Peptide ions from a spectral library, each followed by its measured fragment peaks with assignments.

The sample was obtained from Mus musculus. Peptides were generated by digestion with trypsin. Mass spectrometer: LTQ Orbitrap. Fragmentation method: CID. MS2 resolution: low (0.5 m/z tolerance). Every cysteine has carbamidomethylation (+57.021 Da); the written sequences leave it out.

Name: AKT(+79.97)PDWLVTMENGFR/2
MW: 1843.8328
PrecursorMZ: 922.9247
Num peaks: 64
381.15 6 b3
493.37 8 y4
593.19 12 b5
622.31 10 y5
681.36 6 b6-H3PO4
753.31 8 y6
766.53 3
774.66 9 y13-H3PO4++
794.20 9
795.51 4
824.74 3
836.20 3
837.28 3 y7-NH3
839.15 3
843.46 3
844.08 3
848.33 4
852.06 5
852.80 3
854.36 39 y7
855.48 10 y7 13C
856.69 7
865.16 32
874.13 100 prec-H3PO4++
875.04 4
875.70 6
881.39 4
882.79 3
887.74 7
889.30 4
892.41 6 b7
893.41 14 b8-H3PO4
894.29 8 b8-H3PO4 13C
895.51 3
897.52 8
898.53 16
905.21 11
913.41 3
952.88 3
953.55 14 y8
954.47 7 y8 13C
980.26 3
987.09 3
991.38 5 b8
1039.10 3
1042.84 5
1066.54 16 y9
1067.38 4 y9 13C
1077.25 4
1101.55 11
1123.39 6
1149.60 3
1205.89 3
1235.20 4
1252.47 30 y10
1253.51 15 y10 13C
1352.46 3 b11
1446.58 3 y12-H2O
1464.55 54 y12
1465.63 26 y12 13C
1523.55 3 b13
1547.48 6
1548.74 5
1645.78 4 y13
Assignment confidence: 0.99

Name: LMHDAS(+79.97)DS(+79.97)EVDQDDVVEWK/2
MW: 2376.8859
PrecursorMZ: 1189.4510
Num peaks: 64
409.23 3
485.23 2
487.12 3
598.49 2
615.23 2
660.34 7 y5
731.32 2
752.51 2
775.31 3 y6
780.95 2
802.16 2
849.99 2
859.33 2
890.27 4 y7
911.45 2
930.05 2
950.29 2
974.49 2
1000.31 3 y8-H2O
1001.46 2
1018.38 7 y8
1031.49 2
1043.08 2
1058.88 4
1067.41 3
1082.43 4
1085.55 2
1091.36 19
1100.38 2
1115.64 2
1116.47 4
1121.44 3
1123.75 8 y18-H2O++
1125.58 2
1131.45 18
1133.18 5
1140.45 100 prec-H3PO4++
1141.36 3
1143.19 3
1144.81 8
1145.79 2
1146.86 7
1150.76 4
1156.77 3
1171.40 5
1232.48 2 y10
1245.44 4 b10
1262.26 2 b11-H3PO4
1342.32 4 b11-H2O
1360.24 5 b11
1430.77 2
1488.49 4 b12
1505.22 7
1528.50 5 y12
1620.49 4 b14-H3PO4
1718.31 4 b14
1783.51 2 y15-H3PO4
1793.85 2
1800.31 2
1810.64 3 y14
1817.53 3 b15
1898.02 2
1916.63 7 b16
1947.80 2 b17-H3PO4
Assignment confidence: 0.99

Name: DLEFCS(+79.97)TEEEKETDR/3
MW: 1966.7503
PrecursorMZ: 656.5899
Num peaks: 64
201.07 9 a2
228.97 12 b2
358.02 7 b3
419.15 3
458.17 2
474.10 4
488.63 2
505.14 2 b4
511.68 12
512.71 14
513.35 2
518.28 5 y8++
536.47 3
537.66 9 y12+++
541.11 3
541.77 2
550.28 9
556.35 2
568.66 5 y9++
574.66 3
580.71 20 y13+++
585.91 7
589.04 2
603.23 14 y10-H3PO4++
604.01 6
618.35 7
627.69 6
629.11 2
629.75 3
632.94 3
638.09 7
639.06 3
644.37 5
647.15 6
648.16 2
665.29 2 b5
674.44 3
683.22 10 y11-H3PO4++
683.84 2
711.34 4
723.60 4
724.32 2
732.27 22 y11++
732.94 2
757.33 14
776.37 3
805.76 68 y12++
806.40 30
812.22 5
813.16 8
821.56 5 y13-H3PO4++
861.59 100 y13-H2O++
870.51 41 y13++
871.55 2
883.47 3
887.45 4
896.73 2
897.70 7
932.07 2
1007.31 2
1021.15 2
1024.52 4
1099.46 4
1119.36 2
Assignment confidence: 0.90
Alternative assignments: DLEFCST(+79.97)EEEKETDR (0.05)

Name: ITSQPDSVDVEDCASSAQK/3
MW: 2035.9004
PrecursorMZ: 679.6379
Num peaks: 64
416.21 16 y4-NH3
430.14 24 b4
433.20 68 y4
433.95 26
498.15 8 y9++
498.80 9
520.27 47 y5
521.18 12 y5 13C
530.04 7
546.28 7
547.89 7 y10++
573.75 8
577.35 10 b11-H2O++
590.67 9
591.33 19 y6
605.38 42 y11++
613.25 10
641.83 11
647.67 15
654.97 9 y12++
655.77 12
661.83 18
667.88 100
690.23 9
712.48 7
713.70 34
724.11 18 b13++
729.53 7
742.34 9
751.45 11 y7
759.28 34 b14++
759.89 22
777.09 21
782.37 9
793.77 28 b15-H2O++
794.82 19
795.55 27
796.76 8
803.04 53 b15++
804.29 33
805.22 41
810.28 17 b8-H2O
828.29 66 b8
829.22 8 b8 13C
837.44 12 b16-H2O++
849.19 29 y8-NH3
864.54 10
866.38 47 y8
867.33 9 y8 13C
872.88 61 b17-H2O++
881.92 16 b17++
911.74 8 y17++
912.70 7
936.93 19 b18-H2O++
937.97 7
943.25 27 b9
946.25 38 b18++
977.33 8
978.46 7
995.09 11
1042.35 28 b10
1171.42 30 b11
1172.56 8 b11 13C
1517.95 13
Assignment confidence: 0.99